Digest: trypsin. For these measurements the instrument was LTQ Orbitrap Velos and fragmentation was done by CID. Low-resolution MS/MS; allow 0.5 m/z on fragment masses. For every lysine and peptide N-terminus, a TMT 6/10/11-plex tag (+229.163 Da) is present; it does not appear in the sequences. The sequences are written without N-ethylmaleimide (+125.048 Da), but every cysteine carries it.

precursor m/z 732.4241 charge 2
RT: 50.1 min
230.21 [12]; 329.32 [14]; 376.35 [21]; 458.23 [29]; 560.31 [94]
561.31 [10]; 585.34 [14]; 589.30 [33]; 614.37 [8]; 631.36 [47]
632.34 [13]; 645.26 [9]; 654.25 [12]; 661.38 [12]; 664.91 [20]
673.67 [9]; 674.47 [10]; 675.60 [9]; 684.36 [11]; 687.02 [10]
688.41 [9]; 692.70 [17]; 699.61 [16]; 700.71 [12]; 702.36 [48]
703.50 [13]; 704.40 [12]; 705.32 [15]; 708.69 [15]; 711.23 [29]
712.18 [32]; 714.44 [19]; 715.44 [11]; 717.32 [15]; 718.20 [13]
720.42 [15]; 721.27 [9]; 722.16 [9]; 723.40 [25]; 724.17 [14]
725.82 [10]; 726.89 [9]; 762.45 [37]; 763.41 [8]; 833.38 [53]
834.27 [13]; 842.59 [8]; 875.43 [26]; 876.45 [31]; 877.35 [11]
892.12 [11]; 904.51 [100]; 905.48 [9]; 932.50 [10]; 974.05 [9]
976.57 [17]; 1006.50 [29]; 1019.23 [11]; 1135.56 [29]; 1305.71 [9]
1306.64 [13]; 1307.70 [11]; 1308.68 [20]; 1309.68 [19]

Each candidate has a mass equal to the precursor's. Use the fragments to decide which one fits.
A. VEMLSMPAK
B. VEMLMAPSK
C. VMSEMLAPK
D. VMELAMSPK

B
Count of matched b and y ions: 10 for A, 13 for B, 3 for C and 9 for D.

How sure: confident, 99%
Matched peaks: 376.35 [y1+] | 560.31 [y3+] | 631.36 [y4+] | 762.45 [y5+] | 875.43 [y6+] | 1006.50 [y7+] | 1135.56 [y8+] | 329.32 [b1+] | 458.23 [b2+] | 589.30 [b3+] | 702.36 [b4+] | 833.38 [b5+] | 904.51 [b6+] | 614.37 [y4-NH3+] | 684.36 [b4-H2O+] | 876.45 [a6+] | 723.40 [p-H2O++] | 632.34 [y4+ 13C] | 703.50 [b4+ 13C] | 763.41 [y5+ 13C] | 834.27 [b5+ 13C] | 905.48 [b6+ 13C]